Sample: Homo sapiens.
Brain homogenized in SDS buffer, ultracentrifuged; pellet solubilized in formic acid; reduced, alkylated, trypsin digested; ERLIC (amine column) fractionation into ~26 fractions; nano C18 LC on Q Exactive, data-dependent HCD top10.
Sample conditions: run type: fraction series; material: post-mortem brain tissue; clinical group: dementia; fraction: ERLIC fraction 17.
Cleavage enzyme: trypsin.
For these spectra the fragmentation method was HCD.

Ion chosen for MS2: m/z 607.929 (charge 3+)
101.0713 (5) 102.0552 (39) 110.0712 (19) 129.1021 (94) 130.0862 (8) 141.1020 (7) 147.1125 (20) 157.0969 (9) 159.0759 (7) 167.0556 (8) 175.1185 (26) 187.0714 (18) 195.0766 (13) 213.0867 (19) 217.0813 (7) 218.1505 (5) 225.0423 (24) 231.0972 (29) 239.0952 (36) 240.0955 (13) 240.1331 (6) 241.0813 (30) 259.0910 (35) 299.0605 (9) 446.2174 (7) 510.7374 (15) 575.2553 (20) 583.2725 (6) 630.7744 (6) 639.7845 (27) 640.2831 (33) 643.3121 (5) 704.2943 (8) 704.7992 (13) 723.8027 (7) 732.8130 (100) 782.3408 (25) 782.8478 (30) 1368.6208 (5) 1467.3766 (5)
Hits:
1. EEVGEEEESTRGEGER | 99%
PTMs: none | Elemental formula: C70H112N22O35 | Backbone bonds with an ion: 8 of 15 | Source protein: Ubiquitin carboxyl-terminal hydrolase 35 (USP35, Q9P2H5) | Location: 691-706 | Organism: Homo sapiens | Precursor neutral mass: 1820.765 Da
Identified fragments:
101.0713 (5)[unknown] 102.0552 (39)[a1] 110.0712 (19)[unknown] 129.1021 (94)[internal VG-CO] 130.0862 (8)[unknown] 141.1020 (7)[unknown] 147.1125 (20)[unknown] 157.0969 (9)[internal VG] 159.0759 (7)[internal GE-CO] 167.0556 (8)[unknown] 175.1185 (26)[y1] 187.0714 (18)[internal GE] 195.0766 (13)[unknown] 213.0867 (19)[unknown] 217.0813 (7)[internal ES] 218.1505 (5)[unknown] 225.0423 (24)[unknown] 231.0972 (29)[a2] 239.0952 (36)[unknown] 240.0955 (13)[unknown] 240.1331 (6)[unknown] 241.0813 (30)[b2-H2O] 259.0910 (35)[b2] 299.0605 (9)[unknown] 446.2174 (7)[y8²⁺] 510.7374 (15)[y9²⁺] 575.2553 (20)[y10²⁺] 583.2725 (6)[unknown] 630.7744 (6)[y11-H2O²⁺] 639.7845 (27)[y11²⁺] 640.2831 (33)[y11²⁺+i] 643.3121 (5)[unknown] 704.2943 (8)[y12²⁺] 704.7992 (13)[unknown] 723.8027 (7)[y13-H2O²⁺] 732.8130 (100)[y13²⁺] 782.3408 (25)[y14²⁺] 782.8478 (30)[y14²⁺+i] 1368.6208 (5)[unknown] 1467.3766 (5)[unknown]